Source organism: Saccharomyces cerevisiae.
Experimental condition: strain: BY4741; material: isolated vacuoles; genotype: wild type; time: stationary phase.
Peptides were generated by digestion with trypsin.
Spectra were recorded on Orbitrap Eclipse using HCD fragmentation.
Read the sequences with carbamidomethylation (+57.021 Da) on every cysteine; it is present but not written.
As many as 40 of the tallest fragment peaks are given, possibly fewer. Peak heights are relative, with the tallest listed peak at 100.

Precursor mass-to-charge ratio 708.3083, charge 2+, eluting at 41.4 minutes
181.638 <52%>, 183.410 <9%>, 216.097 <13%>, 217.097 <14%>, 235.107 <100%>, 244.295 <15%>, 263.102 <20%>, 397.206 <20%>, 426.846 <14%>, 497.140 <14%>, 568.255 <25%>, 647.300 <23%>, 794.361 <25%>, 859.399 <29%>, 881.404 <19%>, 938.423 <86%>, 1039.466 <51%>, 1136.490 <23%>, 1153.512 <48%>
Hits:
- DFNTGSFSYSYK 0.99
Formula: C65H86N14O22
Monoisotopic mass: 1414.6041 Da
Precursor error: -1.5 ppm
Bond coverage: 7 of 11
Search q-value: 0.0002
Cleavage: one end was not made by the enzyme
Peak identities:
y3+ +SYK 397.21
y5+ +SY 647.30
y6+ +F 794.36
y7+ +S 881.40
y8+ +G 938.42
y9+ +T 1039.47
y10+ +N 1153.51
b2+ +DF 263.10
y10-NH3+ 1136.49
y10-H2O++ 568.26
a2+ 235.11
int NT 216.10